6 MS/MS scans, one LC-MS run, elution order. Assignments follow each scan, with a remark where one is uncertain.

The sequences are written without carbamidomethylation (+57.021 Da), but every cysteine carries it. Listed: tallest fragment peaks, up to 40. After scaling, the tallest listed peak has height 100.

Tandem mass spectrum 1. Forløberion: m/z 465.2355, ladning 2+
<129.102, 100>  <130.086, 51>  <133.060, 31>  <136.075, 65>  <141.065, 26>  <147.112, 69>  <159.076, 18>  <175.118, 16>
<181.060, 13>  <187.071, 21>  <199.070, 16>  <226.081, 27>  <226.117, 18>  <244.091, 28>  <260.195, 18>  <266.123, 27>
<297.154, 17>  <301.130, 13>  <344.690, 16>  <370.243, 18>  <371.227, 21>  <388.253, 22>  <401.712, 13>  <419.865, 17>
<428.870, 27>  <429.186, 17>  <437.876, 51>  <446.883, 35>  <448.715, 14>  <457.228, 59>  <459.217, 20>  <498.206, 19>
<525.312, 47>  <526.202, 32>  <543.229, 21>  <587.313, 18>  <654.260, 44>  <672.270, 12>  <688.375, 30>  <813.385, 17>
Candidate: ADGVKPQTN (prob. 0.80); something unlisted (prob. 0.20)
Ions assigned:
  133.060 y1+
  244.091 b3+
  226.081 b3-H2O+
  187.071 b2+
  459.217 y4+
  159.076 a2+
  587.313 y5+

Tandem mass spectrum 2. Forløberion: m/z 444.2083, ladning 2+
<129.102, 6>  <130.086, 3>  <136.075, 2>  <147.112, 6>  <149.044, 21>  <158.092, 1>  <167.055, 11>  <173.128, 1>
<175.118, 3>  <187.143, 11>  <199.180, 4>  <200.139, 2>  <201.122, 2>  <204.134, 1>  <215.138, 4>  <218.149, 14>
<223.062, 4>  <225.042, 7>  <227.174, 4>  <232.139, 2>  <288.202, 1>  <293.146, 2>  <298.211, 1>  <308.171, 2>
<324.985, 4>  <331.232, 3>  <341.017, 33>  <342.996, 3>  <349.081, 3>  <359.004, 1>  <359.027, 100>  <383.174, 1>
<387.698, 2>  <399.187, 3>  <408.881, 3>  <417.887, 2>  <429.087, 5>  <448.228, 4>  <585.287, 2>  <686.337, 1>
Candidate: NSTHWSR (prob. 0.70); something unlisted (prob. 0.30)
Ions assigned:
  448.228 y3+
  175.118 y1+
  585.287 y4+
  293.146 y4++
  686.337 y5+
  158.092 y1-NH3+

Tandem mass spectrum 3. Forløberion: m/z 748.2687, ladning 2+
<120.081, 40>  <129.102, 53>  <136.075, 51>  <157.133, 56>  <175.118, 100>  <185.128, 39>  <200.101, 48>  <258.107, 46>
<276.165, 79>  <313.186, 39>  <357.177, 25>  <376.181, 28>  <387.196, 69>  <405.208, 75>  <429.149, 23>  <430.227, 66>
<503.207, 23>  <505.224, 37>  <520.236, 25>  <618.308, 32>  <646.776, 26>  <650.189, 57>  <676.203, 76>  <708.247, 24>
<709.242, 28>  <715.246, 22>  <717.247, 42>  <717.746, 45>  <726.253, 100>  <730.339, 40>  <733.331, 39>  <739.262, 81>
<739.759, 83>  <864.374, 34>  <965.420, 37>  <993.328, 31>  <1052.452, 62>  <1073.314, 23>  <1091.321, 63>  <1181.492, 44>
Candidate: AMNYDDEVDETR, carrying a potassium ion in place of a proton (+37.956 Da) at an undetermined site (prob. 0.40); something unlisted (prob. 0.60)
Ions assigned:
  175.118 y1+
  739.759 p-NH3++
  739.262 p-H2O++
  276.165 y2+
  405.208 y3+
  387.196 y3-H2O+
  136.075 immonium Y
  730.339 y6-H2O+
  520.236 y4+
  503.207 y4-NH3+

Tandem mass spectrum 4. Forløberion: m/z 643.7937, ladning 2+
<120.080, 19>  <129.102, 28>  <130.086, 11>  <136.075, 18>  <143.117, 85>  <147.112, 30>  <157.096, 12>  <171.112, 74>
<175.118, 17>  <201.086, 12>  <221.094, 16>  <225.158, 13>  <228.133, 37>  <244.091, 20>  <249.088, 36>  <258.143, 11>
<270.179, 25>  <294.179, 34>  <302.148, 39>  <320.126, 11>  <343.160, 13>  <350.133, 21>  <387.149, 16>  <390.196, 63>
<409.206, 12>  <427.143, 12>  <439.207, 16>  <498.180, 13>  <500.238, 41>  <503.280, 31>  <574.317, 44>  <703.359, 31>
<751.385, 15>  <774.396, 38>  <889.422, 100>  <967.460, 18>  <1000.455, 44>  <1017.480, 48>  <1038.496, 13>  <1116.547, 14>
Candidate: M(+15.99)TASEALQHPW (prob. 0.80); something unlisted (prob. 0.20)
Ions assigned:
  302.148 y2+
  249.088 b2+
  967.460 y8+
  221.094 a2+
  439.207 y3+
  751.385 y6+
  343.160 b4-CH4SO+
  1038.496 y9+
  320.126 b3+

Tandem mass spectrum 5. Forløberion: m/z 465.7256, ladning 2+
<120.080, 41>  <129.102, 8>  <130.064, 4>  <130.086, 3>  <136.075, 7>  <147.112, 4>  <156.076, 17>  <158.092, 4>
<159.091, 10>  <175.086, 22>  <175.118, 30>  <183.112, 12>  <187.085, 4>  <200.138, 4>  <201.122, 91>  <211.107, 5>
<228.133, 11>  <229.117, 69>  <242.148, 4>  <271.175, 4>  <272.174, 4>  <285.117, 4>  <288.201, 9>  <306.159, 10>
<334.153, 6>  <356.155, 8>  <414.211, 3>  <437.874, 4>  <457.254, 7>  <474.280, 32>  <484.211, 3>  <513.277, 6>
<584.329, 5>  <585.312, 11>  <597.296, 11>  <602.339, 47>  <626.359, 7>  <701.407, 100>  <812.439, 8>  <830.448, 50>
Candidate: FWLQAEH (prob. 0.80); something unlisted (prob. 0.20)
Ions assigned:
  120.080 immonium F
  156.076 y1+
  597.296 y5+
  159.091 immonium W
  306.159 a2+
  356.155 y3+
  334.153 b2+
  285.117 y2+
  484.211 y4+

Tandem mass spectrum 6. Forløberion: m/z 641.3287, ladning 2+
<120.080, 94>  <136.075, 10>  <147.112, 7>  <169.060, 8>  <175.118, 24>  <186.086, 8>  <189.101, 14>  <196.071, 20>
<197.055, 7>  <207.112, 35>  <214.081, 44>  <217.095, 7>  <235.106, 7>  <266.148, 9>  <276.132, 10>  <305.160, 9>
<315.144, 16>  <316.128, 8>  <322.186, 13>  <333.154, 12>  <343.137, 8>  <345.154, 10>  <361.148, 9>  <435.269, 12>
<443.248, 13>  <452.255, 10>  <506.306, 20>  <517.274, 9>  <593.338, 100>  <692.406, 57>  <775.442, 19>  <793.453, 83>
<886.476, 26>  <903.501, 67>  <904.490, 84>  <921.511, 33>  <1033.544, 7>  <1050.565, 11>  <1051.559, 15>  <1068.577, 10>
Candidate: GSS(-18.01)FQTVSALFR (prob. 0.45); GS(-18.01)SFQTVSALFR (prob. 0.45)
The fragments leave the site open.
Ions assigned for the first candidate:
  593.338 y5+
  120.080 immonium F
  904.490 y8-NH3+
  793.453 y7+
  903.501 y8-H2O+
  692.406 y6+
  214.081 b3+
  921.511 y8+
  175.118 y1+
  196.071 b3-H2O+
  506.306 y4+
  775.442 y7-H2O+
  1051.559 y9-NH3+
  189.101 int S(-18.01)F-CO
  322.186 y2+
  435.269 y3+
  333.154 a4+
  1050.565 y9-H2O+
  345.154 int S(-18.01)FQ
  1068.577 y9+
  276.132 int FQ
  452.255 y8-H2O++
  361.148 b4+
  305.160 y2-NH3+
  343.137 b4-H2O+
  186.086 a3+
  217.095 int S(-18.01)F

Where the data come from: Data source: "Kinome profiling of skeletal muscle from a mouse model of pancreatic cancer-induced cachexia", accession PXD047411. The sample is from Mus musculus. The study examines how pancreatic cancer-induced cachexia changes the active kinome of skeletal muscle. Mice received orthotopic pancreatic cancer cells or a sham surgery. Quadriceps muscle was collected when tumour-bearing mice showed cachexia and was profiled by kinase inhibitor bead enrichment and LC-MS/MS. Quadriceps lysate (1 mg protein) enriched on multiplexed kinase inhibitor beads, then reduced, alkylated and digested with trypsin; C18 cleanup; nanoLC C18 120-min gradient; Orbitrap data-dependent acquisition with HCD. Experimental condition: strain: C57BL/6J; material: quadriceps muscle; extract: multiplexed kinase inhibitor bead enrichment. The digestion used trypsin. The instrument was Q Exactive HF, and the fragmentation method was HCD.